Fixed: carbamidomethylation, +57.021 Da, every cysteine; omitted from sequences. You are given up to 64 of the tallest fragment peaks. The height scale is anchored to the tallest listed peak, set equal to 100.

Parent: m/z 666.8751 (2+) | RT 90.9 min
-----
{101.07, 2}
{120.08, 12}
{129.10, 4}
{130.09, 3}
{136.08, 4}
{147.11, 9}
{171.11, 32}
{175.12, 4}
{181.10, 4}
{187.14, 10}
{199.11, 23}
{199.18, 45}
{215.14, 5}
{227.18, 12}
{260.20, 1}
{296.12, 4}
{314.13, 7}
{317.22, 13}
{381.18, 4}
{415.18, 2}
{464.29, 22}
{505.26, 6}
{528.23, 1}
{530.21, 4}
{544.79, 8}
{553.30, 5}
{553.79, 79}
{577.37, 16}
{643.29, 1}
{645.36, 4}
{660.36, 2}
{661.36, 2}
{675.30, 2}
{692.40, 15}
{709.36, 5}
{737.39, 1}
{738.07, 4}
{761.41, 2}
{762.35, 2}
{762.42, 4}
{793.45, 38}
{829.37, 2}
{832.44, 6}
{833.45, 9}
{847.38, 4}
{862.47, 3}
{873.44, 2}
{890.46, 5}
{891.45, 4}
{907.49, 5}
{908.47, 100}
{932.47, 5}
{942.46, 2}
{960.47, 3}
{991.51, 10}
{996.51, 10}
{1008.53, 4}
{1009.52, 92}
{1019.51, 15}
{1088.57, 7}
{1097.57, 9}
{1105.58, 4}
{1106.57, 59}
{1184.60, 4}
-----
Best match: LLPTN[Deamidated]TDIFGLK
Certainty: 99%
Not ruled out: none close
Modifications: deamidation on N5 | Source protein: BPI fold-containing family A member 2 (BPIFA2, Q96DR5) | Protein positions: 92-103 | Precursor neutral mass: 1331.736 Da
Annotation: y8+ 908.47; y9+ 1009.52; y10++ 553.79; y10+ 1106.57; a2+ 199.18; y7+ 793.45; int GL 171.11; int PT 199.11; y4+ 464.29; y5+ 577.37; y6+ 692.40; y3+ 317.22; b2+ 227.18; imm. F 120.08; y9-H2O+ 991.51; y1+ 147.11; y10-H2O++ 544.79; y10-H2O+ 1088.57; int PTN[Deamidated] 314.13; y9++ 505.26; y8-H2O+ 890.46; y1-H2O+ 129.10; y8-NH3+ 891.45; int PT-H2O 181.10; int PTN[Deamidated]TD 530.21; int PTN[Deamidated]-H2O 296.12; y1-NH3+ 130.09; int PTN[Deamidated]T 415.18; int PTN[Deamidated]TDI 643.29; y2+ 260.20

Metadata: In terms of species, the sample is from Homo sapiens. Sample conditions: material: saliva; clinical group: healthy. The digesting enzyme was trypsin. Ions fragmented via HCD.